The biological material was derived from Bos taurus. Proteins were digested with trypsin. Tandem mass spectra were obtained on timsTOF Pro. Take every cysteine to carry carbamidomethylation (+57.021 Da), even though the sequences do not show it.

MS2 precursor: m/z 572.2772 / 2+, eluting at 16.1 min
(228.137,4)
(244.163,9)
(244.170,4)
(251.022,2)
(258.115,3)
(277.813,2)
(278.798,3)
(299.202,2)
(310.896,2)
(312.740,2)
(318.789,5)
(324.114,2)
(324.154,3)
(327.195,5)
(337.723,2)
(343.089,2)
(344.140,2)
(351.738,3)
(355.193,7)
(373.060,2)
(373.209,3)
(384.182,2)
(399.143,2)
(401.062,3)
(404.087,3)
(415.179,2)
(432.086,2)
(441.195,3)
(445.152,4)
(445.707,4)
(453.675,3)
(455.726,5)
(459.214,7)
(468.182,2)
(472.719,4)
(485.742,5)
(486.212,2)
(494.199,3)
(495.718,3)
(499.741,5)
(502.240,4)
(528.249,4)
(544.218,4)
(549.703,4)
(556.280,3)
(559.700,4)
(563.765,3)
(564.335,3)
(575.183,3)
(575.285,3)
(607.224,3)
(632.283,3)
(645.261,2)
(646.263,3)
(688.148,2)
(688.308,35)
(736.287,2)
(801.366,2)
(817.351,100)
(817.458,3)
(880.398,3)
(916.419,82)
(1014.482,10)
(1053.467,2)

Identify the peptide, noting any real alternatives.
GAVVEDAEEPK, secure

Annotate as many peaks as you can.
b3+: 228.137
y2+: 244.163
b4+: 327.195
internal VED: 344.140
y3-H2O+: 355.193
y3+: 373.209
internal VEDA: 415.179
internal EDAE: 445.152
y9-NH3++: 499.741
y4+: 502.240
precursor-NH3++: 563.765
y6+: 688.308
y7+: 817.351
y8+: 916.419

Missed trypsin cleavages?
None were missed.

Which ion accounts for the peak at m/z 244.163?
m/z 244.163 is y2+: the last 2 residues (PK), charge 1+.

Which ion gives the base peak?
m/z 817.351 corresponds to y7+, i.e. the last 7 residues (EDAEEPK), charge 1+.

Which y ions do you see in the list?
y2, y3, y4, y6, y7 and y8.